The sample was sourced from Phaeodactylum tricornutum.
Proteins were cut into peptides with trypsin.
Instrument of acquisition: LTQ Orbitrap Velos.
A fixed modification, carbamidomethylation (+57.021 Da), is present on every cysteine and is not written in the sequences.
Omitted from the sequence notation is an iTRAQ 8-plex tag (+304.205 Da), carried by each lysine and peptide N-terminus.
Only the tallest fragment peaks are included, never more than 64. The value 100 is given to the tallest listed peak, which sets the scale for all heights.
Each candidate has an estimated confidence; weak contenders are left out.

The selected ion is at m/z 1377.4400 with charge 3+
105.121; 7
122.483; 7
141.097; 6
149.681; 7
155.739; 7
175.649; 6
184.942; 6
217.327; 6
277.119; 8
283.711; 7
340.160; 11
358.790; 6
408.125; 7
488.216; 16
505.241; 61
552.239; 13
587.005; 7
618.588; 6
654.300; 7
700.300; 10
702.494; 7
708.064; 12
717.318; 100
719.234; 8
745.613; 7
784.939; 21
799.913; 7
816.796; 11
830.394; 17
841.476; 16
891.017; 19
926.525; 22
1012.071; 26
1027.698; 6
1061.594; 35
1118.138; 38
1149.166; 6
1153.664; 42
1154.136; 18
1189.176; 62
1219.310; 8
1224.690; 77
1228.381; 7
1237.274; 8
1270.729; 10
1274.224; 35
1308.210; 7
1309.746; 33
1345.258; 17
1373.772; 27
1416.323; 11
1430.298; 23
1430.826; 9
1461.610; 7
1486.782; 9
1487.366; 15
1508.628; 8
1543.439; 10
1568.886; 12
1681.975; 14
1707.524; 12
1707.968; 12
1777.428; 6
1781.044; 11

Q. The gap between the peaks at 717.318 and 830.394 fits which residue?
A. Difference 113.076, in line with leucine or isoleucine (L/I) (residue mass 113.084).

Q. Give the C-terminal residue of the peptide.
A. F, that is, phenylalanine.

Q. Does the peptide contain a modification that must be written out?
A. No, there is none to report.

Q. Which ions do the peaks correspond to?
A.
277.119	y2-NH3
340.160	int(PNQ)
488.216	y4-NH3
505.241	y4
552.239	int(PDPNQ)
700.300	y6-NH3
717.318	y6
784.939	b9++
830.394	y7
841.476	b10++
891.017	b11++
926.525	b12++
1012.071	b15++
1061.594	b16++
1118.138	b17++
1153.664	b18++
1189.176	b19++
1224.690	b20++
1270.729	b6
1274.224	b21++
1309.746	b22++
1345.258	b23++
1373.772	b24++
1430.298	b25++
1568.886	b9
1681.975	b10
1707.524	b30++
1781.044	b11

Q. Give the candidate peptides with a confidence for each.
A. SSEEKTQGLLVAGGGVLAAAVAAGIILTNLPDPNQF
Assignment confidence: 99%
Next best: none

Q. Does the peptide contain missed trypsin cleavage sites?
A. The count is 1, after K5.

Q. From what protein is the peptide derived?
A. Uncharacterized protein (PHATRDRAFT_49871, B7GC50), residues 78 to 113.